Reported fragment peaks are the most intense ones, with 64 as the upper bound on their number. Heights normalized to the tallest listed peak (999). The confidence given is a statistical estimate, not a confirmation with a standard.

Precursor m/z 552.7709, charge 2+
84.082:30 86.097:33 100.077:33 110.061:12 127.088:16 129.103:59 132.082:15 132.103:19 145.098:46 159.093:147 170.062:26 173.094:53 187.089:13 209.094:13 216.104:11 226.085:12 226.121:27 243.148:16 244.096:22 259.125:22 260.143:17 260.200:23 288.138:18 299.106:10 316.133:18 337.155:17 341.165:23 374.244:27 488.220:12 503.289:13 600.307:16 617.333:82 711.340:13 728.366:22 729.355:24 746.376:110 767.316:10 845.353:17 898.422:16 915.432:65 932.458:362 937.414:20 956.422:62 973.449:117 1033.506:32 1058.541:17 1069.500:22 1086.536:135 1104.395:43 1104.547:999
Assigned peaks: Imm-K-NH3 84.082, Imm-L/I 86.097, y1 132.103, a2 145.098, Imm-W 159.093, b2 173.094, internal EN-H2O 226.085, internal NK 243.148, internal EN 244.096, internal TW-CO 260.143, y2 260.200, internal TW 288.138, internal WE 316.133, b3-H2O 341.165, y3 374.244, b4 488.220, y4 503.289, y5-NH3 600.307, y5 617.333, y6-H2O 728.366, y6-NH3 729.355, y6 746.376, b7 845.353, y7-NH3 915.432, y7 932.458, b8-NH3 956.422, b8 973.449, y8 1033.506, p 1104.547
Putative peptide: ATWENENKI
Chance of being right: 0.99
Mods: none
Molecular formula: C48H73N13O17
Calculated mass: 1103.5247 Da
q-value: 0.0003
Measured neutral mass: 1103.527 Da
Stretches of unproven order: none

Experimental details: Derived from Homo sapiens. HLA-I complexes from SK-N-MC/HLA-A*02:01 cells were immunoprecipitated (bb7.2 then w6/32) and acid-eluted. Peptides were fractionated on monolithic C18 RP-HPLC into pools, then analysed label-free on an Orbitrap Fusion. Sample details: run type: fraction series; strain: SK-N-MC expressing HLA-A*02:01; material: cells; health: Ewing sarcoma; treatment: untreated; extract: HLA class I peptides (bb7.2 immunoprecipitation); fraction: 5. The peptides were measured without protease digestion. Spectrometer: Orbitrap Fusion.